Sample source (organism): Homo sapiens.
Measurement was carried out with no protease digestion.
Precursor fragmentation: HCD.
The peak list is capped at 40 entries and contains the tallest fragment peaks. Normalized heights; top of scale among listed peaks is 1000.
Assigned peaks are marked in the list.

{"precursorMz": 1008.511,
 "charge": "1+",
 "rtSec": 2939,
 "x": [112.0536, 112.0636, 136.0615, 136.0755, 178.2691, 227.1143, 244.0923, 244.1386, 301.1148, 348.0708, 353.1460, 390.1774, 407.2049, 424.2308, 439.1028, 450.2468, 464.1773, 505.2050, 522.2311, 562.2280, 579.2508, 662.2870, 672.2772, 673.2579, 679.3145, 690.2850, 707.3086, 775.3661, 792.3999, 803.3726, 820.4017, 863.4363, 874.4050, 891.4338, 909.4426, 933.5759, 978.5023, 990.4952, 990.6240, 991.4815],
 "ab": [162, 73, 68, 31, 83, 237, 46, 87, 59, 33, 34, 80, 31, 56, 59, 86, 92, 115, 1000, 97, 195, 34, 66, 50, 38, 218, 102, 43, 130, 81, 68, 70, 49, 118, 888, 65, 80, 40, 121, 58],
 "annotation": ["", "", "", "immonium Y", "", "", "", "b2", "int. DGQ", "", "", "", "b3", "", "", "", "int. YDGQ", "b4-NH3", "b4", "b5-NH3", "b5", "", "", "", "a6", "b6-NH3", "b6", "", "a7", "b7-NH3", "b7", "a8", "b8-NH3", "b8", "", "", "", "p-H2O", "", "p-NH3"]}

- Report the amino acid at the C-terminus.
  V, valine.

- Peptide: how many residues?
  Peptide length = 9 residues.

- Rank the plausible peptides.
    SRYDGQIAV: firm

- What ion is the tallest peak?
  m/z 522.2311 corresponds to b4, i.e. the first 4 residues (SRYD), charge 1+.